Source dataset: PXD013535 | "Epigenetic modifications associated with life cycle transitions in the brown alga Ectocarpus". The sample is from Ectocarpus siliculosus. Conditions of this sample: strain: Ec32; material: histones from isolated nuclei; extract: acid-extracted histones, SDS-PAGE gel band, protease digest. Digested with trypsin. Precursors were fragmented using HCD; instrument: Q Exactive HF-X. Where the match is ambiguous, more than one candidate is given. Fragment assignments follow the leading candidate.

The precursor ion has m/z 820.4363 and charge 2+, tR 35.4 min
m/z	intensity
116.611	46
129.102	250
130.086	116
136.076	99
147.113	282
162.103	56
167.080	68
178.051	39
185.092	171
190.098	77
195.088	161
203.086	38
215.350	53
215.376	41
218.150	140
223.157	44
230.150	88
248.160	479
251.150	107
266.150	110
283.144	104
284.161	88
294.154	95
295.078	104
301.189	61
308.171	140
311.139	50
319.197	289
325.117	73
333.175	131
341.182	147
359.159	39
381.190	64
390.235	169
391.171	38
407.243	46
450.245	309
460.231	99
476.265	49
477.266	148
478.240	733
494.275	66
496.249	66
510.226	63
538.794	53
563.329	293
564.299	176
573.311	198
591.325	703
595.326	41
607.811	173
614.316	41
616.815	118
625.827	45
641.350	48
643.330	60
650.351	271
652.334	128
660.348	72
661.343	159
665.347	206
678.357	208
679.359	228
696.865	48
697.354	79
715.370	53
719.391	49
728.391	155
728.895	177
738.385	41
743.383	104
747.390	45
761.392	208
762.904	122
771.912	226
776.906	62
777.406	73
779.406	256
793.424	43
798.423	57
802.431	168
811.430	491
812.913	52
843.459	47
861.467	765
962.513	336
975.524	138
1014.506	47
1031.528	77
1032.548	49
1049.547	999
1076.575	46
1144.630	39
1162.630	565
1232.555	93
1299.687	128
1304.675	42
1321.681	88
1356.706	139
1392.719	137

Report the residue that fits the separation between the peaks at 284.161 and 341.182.
A residue mass of 57.021, that of glycine (G), matches the observed gap of 57.021.

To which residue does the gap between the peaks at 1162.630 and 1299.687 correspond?
The peaks are 137.057 apart, matching histidine (H) with residue mass 137.059.

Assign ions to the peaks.
mz,ion
129.10,y_1-18
130.09,y_1-17
147.11,y_1
167.08,b_2-18
185.09,b_2
195.09,int. GH
223.16,int. HL-28
230.15,y_2-18
248.16,y_2
251.15,int. HL
266.15,b_3-18
284.16,b_3
294.15,int. VGH
301.19,y_3-18
308.17,int. GHL
319.20,y_3
341.18,b_4
381.19,int. SVGH
390.24,y_4
407.24,int. VGHL
450.25,a_5
460.23,b_5-18
477.27,y_5
478.24,b_5
538.79,b_11(2+)
563.33,a_6
564.30,y_6
573.31,b_6-18
591.33,b_6
616.82,b_13-18(2+)
625.83,b_13(2+)
641.35,y_13-18(2+)
650.35,y_13(2+)
652.33,b_14-18(2+)
660.35,b_7-18
661.34,b_14(2+)
665.35,y_7
678.36,b_7
696.87,b_15(2+)
719.39,y_15-18(2+)
728.39,y_15(2+)
728.90,y_15(2+) isotope
738.39,b_16-18(2+)
747.39,b_16(2+)
761.39,b_8-18
762.90,y_16-18(2+)
771.91,y_16(2+)
779.41,b_8
811.43,p-18(2+)
843.46,y_9-18
861.47,y_9
962.51,y_10
975.52,b_10
1031.53,y_11-18
1049.55,y_11
1076.58,b_11
1144.63,y_12-18
1162.63,y_12
1299.69,y_13
1321.68,b_14
1356.71,y_14
1392.72,b_15

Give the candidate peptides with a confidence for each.
PSVGHLSTPVTSSAATK (high, 99%)